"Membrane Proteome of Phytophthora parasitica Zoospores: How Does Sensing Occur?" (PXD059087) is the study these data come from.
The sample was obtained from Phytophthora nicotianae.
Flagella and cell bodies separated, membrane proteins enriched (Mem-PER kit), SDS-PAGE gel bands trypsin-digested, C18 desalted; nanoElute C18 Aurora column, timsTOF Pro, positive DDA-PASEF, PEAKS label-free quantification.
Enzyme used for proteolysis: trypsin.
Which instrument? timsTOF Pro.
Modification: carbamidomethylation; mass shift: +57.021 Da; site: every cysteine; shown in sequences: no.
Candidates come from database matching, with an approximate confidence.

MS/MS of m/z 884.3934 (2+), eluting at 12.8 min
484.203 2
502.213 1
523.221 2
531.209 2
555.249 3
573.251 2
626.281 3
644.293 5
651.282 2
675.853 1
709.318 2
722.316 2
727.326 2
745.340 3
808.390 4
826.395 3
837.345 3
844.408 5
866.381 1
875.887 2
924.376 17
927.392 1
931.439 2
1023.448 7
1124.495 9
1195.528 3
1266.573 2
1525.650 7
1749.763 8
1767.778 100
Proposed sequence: EIGSDAATVSDAQSCEK (almost certain)
Modifications: only the fixed ones
Formula: C69H114N20O32S
Calculated monoisotopic mass: 1766.7629 Da
Error: +5.3 ppm
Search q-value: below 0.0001
Observed mass: 1766.772 Da
Order not fixed by the main ion series: E1-I2, G3-D5, S14-K17
Marked peaks: b5-H2O (484.203), b5 (502.213), y4 (523.221), b6-H2O (555.249), b6 (573.251), b7-H2O (626.281), b7 (644.293), y5 (651.282), y6 (722.316), b8-H2O (727.326), b8 (745.340), b9-H2O (826.395), y7 (837.345), b9 (844.408), prec-NH3²⁺ (875.887), y8 (924.376), b10 (931.439), y9 (1023.448), y10 (1124.495), y11 (1195.528), y12 (1266.573), y15 (1525.650), prec (1767.778)